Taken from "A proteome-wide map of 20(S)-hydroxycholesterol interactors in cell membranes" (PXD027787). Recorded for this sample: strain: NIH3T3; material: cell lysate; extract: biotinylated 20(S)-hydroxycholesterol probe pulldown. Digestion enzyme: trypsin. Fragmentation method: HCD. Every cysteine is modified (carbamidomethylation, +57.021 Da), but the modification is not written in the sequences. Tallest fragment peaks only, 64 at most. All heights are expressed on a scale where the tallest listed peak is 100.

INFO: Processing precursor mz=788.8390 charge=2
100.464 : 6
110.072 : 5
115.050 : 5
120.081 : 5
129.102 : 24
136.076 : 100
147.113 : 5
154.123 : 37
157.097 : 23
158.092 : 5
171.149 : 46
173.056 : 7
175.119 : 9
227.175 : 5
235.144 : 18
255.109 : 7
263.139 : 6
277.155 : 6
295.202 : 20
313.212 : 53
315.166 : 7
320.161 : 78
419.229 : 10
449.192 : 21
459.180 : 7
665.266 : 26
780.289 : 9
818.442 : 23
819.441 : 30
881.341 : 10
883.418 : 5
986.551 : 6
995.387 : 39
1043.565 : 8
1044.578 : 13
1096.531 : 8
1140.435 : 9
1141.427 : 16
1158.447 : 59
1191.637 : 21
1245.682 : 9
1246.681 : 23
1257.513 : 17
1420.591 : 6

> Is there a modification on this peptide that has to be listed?
Yes, the peptide has carbamylation on the N-terminus.

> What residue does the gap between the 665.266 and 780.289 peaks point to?
The gap is 115.023, which matches aspartate (D), residue mass 115.027.

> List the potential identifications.
(+43.01)-LYVYNTDTDNCR
Chance of being right: 85%
Competing matches: another sequence or form (prob. 15%)

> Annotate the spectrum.
175.119 y1+, 449.192 y3+, 665.266 y5+, 780.289 y6+, 881.341 y7+, 995.387 y8+, 1158.447 y9+, 1257.513 y10+, 1420.591 y11+, 157.097 b1+, 320.161 b2+, 419.229 b3+, 158.092 y1-NH3+, 1140.435 y9-H2O+, 1141.427 y9-NH3+, 129.102 a1+, 235.144 internal-YV-CO, 263.139 internal-YV, 136.076 imm. Y

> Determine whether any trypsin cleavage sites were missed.
Count: 0.

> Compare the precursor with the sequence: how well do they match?
The m/z calculates to 788.8385, so the error is +0.7 ppm.